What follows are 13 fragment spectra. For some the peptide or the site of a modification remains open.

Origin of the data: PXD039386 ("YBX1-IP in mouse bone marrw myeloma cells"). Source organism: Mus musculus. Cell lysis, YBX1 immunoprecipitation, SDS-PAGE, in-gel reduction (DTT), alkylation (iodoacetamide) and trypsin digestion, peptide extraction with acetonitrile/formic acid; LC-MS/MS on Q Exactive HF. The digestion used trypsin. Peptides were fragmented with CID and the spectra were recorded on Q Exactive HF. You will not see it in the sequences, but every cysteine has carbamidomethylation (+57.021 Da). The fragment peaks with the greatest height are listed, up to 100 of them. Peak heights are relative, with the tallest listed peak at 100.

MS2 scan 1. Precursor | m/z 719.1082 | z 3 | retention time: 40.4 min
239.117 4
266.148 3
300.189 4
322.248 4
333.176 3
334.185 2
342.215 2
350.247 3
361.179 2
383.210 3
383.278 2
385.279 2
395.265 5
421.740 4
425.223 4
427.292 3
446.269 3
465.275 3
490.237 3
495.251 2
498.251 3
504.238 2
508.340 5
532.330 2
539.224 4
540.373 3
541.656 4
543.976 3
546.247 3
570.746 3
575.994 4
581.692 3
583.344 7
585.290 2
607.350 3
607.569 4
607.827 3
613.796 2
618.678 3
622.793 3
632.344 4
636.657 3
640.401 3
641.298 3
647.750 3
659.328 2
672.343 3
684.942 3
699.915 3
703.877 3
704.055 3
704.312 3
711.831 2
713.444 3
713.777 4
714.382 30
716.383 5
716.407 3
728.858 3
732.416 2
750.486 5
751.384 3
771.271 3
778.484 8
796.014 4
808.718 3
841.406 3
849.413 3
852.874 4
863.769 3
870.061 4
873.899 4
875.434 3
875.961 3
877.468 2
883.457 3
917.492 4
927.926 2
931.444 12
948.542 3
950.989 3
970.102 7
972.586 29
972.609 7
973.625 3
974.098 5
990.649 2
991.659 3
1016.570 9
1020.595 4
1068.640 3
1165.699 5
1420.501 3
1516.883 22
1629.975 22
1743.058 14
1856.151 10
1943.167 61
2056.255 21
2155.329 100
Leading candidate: VISLLLTHLPLLKPGNLDAK, almost certain, 99%
Observed mass: 2154.303 Da
Annotation:
prec: 2155.33
y18: 1943.17
y7: 714.38
y15: 1629.98
y14: 1516.88
y19: 2056.26
y16: 1743.06
y17: 1856.15
y11++: 583.34
b9-H2O: 972.61
b5-H2O: 508.34
y11: 1165.70
b4-H2O: 395.27
y8++: 421.74
prec-NH3+++ isotope: 713.78
b3: 300.19
y4: 446.27
ISLL internal: 427.29
prec-NH3+++: 713.44
y13-NH3++: 699.92
y3: 333.18
y10: 1068.64
b9: 990.65

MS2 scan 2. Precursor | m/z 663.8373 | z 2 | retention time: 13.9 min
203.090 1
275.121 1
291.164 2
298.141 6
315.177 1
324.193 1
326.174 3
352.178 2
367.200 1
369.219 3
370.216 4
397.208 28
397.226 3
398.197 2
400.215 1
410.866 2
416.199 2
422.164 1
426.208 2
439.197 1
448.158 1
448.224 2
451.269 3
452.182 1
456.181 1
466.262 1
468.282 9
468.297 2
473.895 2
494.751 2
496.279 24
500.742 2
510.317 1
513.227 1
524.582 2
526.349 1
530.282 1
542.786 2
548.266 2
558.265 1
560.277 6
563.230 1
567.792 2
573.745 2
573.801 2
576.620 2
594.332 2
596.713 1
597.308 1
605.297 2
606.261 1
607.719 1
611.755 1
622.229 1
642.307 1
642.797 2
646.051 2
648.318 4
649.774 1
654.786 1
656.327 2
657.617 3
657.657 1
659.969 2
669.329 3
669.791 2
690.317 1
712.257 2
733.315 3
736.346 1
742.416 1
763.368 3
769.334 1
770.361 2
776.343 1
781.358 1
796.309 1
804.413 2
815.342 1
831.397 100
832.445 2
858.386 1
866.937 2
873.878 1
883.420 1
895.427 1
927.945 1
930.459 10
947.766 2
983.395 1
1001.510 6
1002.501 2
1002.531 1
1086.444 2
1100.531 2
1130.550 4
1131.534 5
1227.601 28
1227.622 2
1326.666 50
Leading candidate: VPEAVPSSPGSGSR, highly likely, 90%
Observed mass: 1325.660 Da
Annotation:
y9: 831.40
prec: 1326.67
b4: 397.21
y13: 1227.60
b5: 496.28
y10: 930.46
a5: 468.28
PEA internal: 298.14
y11: 1001.51
y6: 560.28
y12: 1130.55
b3: 326.17
y9++: 416.20
y13-H2O++: 605.30

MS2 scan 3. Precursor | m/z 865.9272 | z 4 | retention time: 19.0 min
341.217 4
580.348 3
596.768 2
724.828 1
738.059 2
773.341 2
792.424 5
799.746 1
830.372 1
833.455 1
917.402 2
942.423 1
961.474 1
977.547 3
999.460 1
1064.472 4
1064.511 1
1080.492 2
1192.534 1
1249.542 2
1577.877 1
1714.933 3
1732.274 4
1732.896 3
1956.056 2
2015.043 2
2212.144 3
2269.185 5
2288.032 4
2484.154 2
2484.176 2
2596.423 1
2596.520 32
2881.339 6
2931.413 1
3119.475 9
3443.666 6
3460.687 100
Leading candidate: GSIDREDGSFQGPTGNQHIYQPVGKPDPAAPPK, highly likely, 90%
Observed mass: 3459.680 Da
Annotation:
prec: 3460.69
b27: 2881.34
y8: 792.42
y22: 2269.19
b10: 1064.47
y3: 341.22
b21: 2288.03
y16: 1714.93
y21: 2212.14
y10: 977.55
y6: 580.35
b12: 1249.54
y21+++: 738.06
b9: 917.40
b11++: 596.77
b7: 773.34
b23: 2484.15
b20++: 1080.49
b11: 1192.53
b8: 830.37
y15: 1577.88
b18++: 942.42
y23+++: 799.75

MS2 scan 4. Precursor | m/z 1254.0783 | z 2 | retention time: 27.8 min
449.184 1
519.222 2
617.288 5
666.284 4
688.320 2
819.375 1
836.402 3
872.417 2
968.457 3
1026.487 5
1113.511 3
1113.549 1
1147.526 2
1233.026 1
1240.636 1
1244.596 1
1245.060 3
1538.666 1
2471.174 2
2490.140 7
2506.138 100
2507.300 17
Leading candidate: NVM(+15.99)SAFGLTDDQVSGPPSAPTEDR, highly likely, 90%
Observed mass: 2506.142 Da
Annotation:
y5: 617.29
y10: 1026.49
b6: 666.28
b8: 836.40
y11: 1113.51
prec-H2O++: 1245.06
b5: 519.22
y8: 872.42
y6: 688.32
y22++: 1147.53
b8-NH3: 819.38
b15: 1538.67

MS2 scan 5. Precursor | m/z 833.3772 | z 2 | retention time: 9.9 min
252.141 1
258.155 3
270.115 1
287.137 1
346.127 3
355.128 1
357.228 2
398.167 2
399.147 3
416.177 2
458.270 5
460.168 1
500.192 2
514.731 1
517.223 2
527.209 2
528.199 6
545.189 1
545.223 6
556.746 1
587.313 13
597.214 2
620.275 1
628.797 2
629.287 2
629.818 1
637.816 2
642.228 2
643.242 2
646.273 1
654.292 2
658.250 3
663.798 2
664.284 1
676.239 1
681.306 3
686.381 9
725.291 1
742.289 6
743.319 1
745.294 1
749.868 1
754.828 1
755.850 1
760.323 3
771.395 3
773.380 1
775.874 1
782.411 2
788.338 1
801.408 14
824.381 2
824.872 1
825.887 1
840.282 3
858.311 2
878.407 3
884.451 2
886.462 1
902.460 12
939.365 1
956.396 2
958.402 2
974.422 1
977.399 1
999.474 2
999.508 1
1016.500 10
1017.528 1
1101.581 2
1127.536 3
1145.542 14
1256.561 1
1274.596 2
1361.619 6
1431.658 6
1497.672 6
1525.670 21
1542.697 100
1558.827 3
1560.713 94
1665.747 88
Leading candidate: TQEEGKDWSGTAGGSR, highly likely, 85%; or TQEGEKDWSGTAGGSR, less likely, 5%
Observed mass: 1664.740 Da
Annotation, taking the likeliest candidate:
prec: 1665.75
b5: 545.22
b5-NH3: 528.20
y9: 878.41
b8-H2O: 956.40
prec-H2O++: 824.38
b5-H2O: 527.21
y13++: 654.29
a5: 517.22
b7: 788.34
b8: 974.42
prec-NH3++: 824.87

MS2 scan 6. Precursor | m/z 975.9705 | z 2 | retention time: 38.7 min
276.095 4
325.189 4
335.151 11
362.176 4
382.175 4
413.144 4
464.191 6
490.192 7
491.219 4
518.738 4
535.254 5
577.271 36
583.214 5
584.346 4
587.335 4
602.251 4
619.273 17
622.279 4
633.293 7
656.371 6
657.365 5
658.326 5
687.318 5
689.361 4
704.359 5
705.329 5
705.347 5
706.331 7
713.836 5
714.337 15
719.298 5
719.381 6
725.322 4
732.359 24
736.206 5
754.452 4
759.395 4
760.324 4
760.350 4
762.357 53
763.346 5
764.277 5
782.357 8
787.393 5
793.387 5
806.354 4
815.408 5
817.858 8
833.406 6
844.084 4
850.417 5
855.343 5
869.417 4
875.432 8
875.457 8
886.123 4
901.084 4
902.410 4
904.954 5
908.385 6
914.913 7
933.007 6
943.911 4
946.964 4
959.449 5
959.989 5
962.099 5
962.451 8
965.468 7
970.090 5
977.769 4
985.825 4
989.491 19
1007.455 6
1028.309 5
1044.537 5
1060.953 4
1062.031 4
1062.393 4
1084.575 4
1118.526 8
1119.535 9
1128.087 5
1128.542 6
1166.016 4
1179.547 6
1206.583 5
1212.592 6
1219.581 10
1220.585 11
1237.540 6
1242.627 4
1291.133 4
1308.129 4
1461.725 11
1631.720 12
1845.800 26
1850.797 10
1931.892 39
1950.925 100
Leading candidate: VDFEQLTENLGQLECR, almost certain, 99%
Observed mass: 1949.926 Da
Annotation:
prec: 1950.93
y6: 762.36
y4: 577.27
b6: 732.36
y8: 989.49
b5: 619.27
b6-H2O: 714.34
y2: 335.15
y10 isotope: 1220.59
y10: 1219.58
y9 isotope: 1119.54
y9: 1118.53
b8: 962.45
y7: 875.43
y3: 464.19
b7: 833.41
b7-H2O: 815.41
a6: 704.36
y11-NH3++: 658.33
y5-H2O: 687.32
y5: 705.33
b3: 362.18
b5-NH3: 602.25
b4: 491.22

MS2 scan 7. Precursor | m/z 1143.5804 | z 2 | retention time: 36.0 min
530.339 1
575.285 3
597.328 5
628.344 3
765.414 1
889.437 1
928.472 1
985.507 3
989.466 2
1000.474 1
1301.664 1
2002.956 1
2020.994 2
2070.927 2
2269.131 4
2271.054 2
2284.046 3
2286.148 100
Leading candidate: GPLELSPAYGPPGSALGFPESSR, about even, 60%; or anything else, about even, 40%
Observed mass: 2285.146 Da
Annotation:
prec: 2286.15
b6: 597.33
b10: 985.51
y5: 575.29
y13: 1301.66
b8: 765.41
b9: 928.47

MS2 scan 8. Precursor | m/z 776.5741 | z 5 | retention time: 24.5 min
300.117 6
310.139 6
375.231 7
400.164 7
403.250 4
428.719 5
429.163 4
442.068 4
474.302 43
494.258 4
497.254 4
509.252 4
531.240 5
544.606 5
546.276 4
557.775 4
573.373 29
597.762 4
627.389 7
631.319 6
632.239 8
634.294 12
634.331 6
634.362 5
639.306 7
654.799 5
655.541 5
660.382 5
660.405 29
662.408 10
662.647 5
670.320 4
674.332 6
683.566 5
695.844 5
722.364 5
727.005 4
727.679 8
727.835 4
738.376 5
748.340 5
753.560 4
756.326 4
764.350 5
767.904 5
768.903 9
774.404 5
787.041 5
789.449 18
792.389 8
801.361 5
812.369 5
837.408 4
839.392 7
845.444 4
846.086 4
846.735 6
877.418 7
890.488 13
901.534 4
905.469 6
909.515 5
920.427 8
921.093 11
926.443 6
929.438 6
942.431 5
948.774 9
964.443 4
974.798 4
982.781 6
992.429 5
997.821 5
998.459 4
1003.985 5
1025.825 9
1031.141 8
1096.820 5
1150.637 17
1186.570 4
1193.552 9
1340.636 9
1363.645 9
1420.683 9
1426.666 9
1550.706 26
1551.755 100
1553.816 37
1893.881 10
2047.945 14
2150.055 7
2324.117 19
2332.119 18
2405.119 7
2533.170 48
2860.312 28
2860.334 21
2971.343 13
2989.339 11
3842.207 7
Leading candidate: TSGIGDSRPPSFHPNVSSSHENLEPETETESVVSLR, highly likely, 90%
Observed mass: 3877.834 Da
Annotation:
b24: 2533.17
y4: 474.30
y6: 660.41
y5: 573.37
b27: 2860.31
b15: 1550.71
y7: 789.45
b20: 2047.95
y8: 890.49
b28-H2O: 2971.34
b28: 2989.34
b19-NH3: 1893.88
b23-H2O++: 1193.55
b26+++: 920.43
y3: 375.23
b25+++: 877.42
b22+++: 764.35
b6: 531.24
y13++: 738.38
b13++: 670.32

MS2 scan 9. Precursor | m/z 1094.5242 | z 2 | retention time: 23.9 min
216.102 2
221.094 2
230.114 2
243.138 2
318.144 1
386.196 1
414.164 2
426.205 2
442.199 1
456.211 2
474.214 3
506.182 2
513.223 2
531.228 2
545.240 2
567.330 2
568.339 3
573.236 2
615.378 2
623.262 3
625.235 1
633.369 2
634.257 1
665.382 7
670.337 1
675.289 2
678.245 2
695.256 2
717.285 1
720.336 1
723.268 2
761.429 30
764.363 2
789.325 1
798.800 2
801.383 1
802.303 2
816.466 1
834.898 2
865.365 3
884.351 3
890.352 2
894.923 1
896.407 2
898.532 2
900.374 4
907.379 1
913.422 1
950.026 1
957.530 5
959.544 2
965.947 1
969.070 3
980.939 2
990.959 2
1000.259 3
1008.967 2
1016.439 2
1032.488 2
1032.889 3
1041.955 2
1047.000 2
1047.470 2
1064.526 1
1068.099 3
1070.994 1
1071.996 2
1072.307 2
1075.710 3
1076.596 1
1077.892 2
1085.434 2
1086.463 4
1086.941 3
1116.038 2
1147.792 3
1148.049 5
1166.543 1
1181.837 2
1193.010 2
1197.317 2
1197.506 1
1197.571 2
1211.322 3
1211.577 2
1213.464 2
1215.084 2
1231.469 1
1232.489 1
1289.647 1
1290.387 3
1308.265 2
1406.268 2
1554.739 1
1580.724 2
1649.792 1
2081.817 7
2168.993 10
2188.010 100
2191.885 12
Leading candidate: GYTSDVNYDSEPVPPPPTPR, highly likely, 90%
Observed mass: 2187.034 Da
Annotation:
prec: 2188.01
y7: 761.43
b8: 900.37
b6: 623.26
y5: 567.33
b5-H2O: 506.18
b2: 221.09
b11-H2O: 1213.46
b11: 1231.47

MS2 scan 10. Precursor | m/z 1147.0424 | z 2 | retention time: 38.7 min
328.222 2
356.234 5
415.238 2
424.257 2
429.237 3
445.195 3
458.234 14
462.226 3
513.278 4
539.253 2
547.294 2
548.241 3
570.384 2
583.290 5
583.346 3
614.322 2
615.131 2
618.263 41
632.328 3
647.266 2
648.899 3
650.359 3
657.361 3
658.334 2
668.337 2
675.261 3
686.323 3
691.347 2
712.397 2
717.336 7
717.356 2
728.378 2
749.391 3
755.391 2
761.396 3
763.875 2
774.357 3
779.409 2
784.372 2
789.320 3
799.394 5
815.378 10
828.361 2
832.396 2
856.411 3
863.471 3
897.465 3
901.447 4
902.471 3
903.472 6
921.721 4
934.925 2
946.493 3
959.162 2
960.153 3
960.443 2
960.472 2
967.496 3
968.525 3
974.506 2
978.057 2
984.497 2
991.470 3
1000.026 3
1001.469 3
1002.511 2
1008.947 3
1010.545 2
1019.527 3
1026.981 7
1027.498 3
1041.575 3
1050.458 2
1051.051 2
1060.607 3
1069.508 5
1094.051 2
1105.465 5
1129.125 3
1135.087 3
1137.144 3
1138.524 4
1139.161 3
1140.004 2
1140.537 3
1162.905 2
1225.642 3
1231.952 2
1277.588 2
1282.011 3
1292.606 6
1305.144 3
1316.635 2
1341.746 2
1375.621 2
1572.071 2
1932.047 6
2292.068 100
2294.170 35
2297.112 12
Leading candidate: LQLSDEESVFEDALVCPDAR, highly likely, 90%
Observed mass: 2292.070 Da
Annotation:
y5: 618.26
y4: 458.23
b7: 815.38
y6: 717.34
y11: 1292.61
prec-NH3++: 1138.52
y8: 901.45
b6: 686.32
b9: 1001.47
b4-H2O: 424.26
a6: 658.33
b6-H2O: 668.34
b11: 1277.59

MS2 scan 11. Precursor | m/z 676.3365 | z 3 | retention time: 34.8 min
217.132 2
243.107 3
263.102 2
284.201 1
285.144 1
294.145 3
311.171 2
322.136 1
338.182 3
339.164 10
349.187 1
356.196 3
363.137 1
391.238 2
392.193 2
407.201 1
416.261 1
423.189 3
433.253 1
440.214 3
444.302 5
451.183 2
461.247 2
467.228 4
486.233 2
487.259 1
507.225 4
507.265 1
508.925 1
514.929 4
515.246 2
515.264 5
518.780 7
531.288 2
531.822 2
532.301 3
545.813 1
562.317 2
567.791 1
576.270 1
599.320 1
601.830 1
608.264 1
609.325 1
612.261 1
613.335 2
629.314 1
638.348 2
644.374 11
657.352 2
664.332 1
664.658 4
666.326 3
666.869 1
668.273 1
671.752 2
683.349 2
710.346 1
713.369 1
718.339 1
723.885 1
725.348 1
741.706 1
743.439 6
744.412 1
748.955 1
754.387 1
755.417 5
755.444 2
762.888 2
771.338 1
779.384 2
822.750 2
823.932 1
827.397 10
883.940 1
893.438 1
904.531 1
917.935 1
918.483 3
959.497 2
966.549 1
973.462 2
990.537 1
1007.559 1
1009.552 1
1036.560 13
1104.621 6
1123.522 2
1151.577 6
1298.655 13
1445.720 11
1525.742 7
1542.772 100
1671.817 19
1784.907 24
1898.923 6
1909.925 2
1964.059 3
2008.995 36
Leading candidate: QNLEPFFDTYVNDLRR, almost certain, 99%
Observed mass: 2025.988 Da
Annotation:
y12: 1542.77
y14: 1784.91
y13: 1671.82
y8: 1036.56
y10: 1298.66
y11: 1445.72
y13-H2O++: 827.40
b3-NH3: 339.16
y8++: 518.78
y12-NH3: 1525.74
y9: 1151.58
y15: 1898.92
y3: 444.30
y6-NH3: 755.42
b4-H2O: 467.23
PFFD internal: 507.23
y7-NH3: 918.48
b3-H2O: 338.18
b3: 356.20
b2: 243.11
y12-H2O++: 762.89
FD internal: 263.10
PFFDTY internal: 771.34
y14-H2O++: 883.94
y9-NH3++: 567.79
b15-H2O++: 917.94
LEPF internal: 487.26

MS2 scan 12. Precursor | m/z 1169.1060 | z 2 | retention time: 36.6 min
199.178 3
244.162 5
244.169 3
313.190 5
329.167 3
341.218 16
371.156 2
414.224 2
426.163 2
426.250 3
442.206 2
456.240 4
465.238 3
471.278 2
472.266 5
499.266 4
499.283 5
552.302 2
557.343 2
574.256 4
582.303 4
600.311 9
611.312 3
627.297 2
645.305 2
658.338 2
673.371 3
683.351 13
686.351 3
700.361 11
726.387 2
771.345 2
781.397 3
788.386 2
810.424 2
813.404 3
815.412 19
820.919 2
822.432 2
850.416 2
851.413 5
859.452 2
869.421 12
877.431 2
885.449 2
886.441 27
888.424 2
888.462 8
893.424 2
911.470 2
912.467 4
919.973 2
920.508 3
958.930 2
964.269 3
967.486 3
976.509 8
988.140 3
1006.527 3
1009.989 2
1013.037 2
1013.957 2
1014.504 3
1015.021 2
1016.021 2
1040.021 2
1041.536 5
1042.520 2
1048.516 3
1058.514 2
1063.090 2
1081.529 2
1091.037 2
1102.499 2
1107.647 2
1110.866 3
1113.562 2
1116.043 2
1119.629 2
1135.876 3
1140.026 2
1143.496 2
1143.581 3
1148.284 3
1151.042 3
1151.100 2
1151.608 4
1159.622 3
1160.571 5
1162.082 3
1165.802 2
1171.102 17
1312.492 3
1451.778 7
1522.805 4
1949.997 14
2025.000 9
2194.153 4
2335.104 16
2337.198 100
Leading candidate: AAVAWTTNAPLSIEEVEVDPPK, highly likely, 90%
Observed mass: 2336.197 Da
Annotation:
prec: 2337.20
b9: 886.44
b8: 815.41
y3: 341.22
b7-H2O: 683.35
b9-NH3: 869.42
b6: 600.31
y18: 2025.00
y13: 1451.78
prec-NH3++: 1160.57
b4: 313.19
b5: 499.27
y4: 456.24
y14: 1522.81
b6-H2O: 582.30
y8: 912.47
y2: 244.17
y19++: 1048.52
y13++: 726.39
y15-NH3++: 810.42
y17-NH3++: 911.47
y17++: 919.97
y19-NH3++: 1040.02

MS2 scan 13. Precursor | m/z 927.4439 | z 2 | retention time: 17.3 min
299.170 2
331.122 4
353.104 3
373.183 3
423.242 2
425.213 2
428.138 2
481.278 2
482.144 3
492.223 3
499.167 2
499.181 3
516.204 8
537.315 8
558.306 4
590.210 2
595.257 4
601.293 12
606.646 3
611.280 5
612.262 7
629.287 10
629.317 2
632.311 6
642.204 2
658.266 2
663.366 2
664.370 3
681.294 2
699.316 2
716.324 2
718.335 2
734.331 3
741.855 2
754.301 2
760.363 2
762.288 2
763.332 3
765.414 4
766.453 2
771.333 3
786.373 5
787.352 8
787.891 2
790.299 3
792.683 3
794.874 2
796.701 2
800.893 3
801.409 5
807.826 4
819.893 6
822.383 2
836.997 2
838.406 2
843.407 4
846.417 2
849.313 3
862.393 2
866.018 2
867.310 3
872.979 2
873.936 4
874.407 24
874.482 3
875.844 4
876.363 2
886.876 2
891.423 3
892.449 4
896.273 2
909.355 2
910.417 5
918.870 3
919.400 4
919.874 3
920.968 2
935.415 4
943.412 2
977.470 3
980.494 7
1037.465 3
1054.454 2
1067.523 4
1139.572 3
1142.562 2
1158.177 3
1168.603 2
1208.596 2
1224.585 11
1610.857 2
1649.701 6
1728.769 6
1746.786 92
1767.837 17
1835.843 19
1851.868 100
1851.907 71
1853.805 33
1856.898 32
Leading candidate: SQDNALSASSETSSTLAGK, highly likely, 90%
Observed mass: 1852.873 Da
Annotation:
b9: 874.41
a6: 601.29
b6: 629.29
b5: 516.20
b8: 787.35
y10: 980.49
b6-NH3: 612.26
y17++: 819.89
b6-H2O: 611.28
y11: 1067.52
b3: 331.12
b5-NH3: 499.18
y7: 663.37
b4-NH3: 428.14
b7: 716.32
b10-H2O: 943.41